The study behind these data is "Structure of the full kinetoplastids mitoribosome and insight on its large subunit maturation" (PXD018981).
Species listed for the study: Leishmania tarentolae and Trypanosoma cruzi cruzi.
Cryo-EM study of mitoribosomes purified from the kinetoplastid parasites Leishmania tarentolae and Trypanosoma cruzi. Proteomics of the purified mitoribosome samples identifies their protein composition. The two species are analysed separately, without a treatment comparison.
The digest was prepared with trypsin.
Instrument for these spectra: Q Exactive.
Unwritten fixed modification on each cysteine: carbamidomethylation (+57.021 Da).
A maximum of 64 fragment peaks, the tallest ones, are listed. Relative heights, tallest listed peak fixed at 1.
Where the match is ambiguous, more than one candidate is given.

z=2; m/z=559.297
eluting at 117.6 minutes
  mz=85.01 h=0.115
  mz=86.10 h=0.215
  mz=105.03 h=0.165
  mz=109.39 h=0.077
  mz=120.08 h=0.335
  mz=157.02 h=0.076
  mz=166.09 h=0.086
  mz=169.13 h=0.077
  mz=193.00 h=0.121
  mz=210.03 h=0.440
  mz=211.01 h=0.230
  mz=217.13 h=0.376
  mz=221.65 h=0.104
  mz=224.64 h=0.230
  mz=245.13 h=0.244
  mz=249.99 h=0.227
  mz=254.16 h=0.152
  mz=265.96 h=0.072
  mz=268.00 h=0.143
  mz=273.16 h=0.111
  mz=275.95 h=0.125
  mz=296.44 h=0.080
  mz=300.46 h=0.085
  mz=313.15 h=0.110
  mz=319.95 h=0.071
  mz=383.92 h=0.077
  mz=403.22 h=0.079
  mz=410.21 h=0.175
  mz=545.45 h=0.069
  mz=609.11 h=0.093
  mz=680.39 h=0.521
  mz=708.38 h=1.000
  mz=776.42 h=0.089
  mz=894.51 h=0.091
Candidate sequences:
- RPPPPYPFF, probability 99%
Modified residues: none; Molecular formula: C58H76N12O11; Theoretical neutral mass: 1116.5757 Da; Stretches of unproven order: R1-P2
Assigned peaks:
  mz=85.01 h=0.115 ion=n/a
  mz=86.10 h=0.215 ion=n/a
  mz=105.03 h=0.165 ion=n/a
  mz=109.39 h=0.077 ion=n/a
  mz=120.08 h=0.335 ion=immonium F
  mz=157.02 h=0.076 ion=n/a
  mz=166.09 h=0.086 ion=y1+
  mz=169.13 h=0.077 ion=n/a
  mz=193.00 h=0.121 ion=n/a
  mz=210.03 h=0.440 ion=n/a
  mz=211.01 h=0.230 ion=n/a
  mz=217.13 h=0.376 ion=n/a
  mz=221.65 h=0.104 ion=n/a
  mz=224.64 h=0.230 ion=b4++
  mz=245.13 h=0.244 ion=n/a
  mz=249.99 h=0.227 ion=n/a
  mz=254.16 h=0.152 ion=b2+
  mz=265.96 h=0.072 ion=n/a
  mz=268.00 h=0.143 ion=n/a
  mz=273.16 h=0.111 ion=b5++
  mz=275.95 h=0.125 ion=n/a
  mz=296.44 h=0.080 ion=n/a
  mz=300.46 h=0.085 ion=n/a
  mz=313.15 h=0.110 ion=y2+
  mz=319.95 h=0.071 ion=n/a
  mz=383.92 h=0.077 ion=n/a
  mz=403.22 h=0.079 ion=b7++
  mz=410.21 h=0.175 ion=y3+
  mz=545.45 h=0.069 ion=n/a
  mz=609.11 h=0.093 ion=n/a
  mz=680.39 h=0.521 ion=a6+
  mz=708.38 h=1.000 ion=b6+
  mz=776.42 h=0.089 ion=n/a
  mz=894.51 h=0.091 ion=n/a